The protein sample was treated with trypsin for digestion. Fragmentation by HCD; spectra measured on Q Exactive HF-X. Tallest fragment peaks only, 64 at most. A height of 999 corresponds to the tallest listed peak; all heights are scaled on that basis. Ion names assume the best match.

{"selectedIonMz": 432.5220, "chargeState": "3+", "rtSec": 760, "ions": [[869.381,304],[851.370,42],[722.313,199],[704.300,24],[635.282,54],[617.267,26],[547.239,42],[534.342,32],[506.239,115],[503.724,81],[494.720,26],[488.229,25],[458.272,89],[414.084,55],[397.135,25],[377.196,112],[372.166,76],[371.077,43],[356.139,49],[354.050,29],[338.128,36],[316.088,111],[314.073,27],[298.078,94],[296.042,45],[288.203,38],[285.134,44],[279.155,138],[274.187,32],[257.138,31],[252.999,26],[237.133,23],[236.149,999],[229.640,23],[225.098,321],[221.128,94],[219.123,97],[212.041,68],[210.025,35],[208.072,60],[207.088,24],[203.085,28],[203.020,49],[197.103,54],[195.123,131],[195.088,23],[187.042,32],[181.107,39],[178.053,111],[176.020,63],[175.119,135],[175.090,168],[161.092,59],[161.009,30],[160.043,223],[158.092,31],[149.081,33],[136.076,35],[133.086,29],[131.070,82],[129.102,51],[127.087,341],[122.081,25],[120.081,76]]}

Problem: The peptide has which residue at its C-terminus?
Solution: R, that is, arginine.

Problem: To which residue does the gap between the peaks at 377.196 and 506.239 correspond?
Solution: That is a gap of 129.043, so it matches glutamate (E) (residue mass 129.043).

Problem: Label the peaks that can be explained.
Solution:
y1 175.119
y2 274.187
y3 377.196
y4 506.239
y5 635.282
y6 722.313
y7 869.381
y8²⁺ 503.724
y9²⁺ 547.239
b2 203.085
y1-NH3 158.092
y4-H2O 488.229
y5-H2O 617.267
y6-H2O 704.300
y7-H2O 851.370
y8-H2O²⁺ 494.720
a2 175.090
internal MSH-H2O 338.128
internal MSH 356.139
internal SHF 372.166
Imm-F 120.081

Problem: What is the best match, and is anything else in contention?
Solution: {"AMSHFSEECVR": "very strong"}

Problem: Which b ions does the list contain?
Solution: b2.

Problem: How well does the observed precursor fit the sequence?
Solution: The calculated m/z is 432.5218, so the error is +0.6 ppm.

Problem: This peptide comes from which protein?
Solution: Serine/threonine-protein kinase TBK1 (Tbk1, Q9WUN2), residues 597 to 607.

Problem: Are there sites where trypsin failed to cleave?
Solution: The peptide contains none.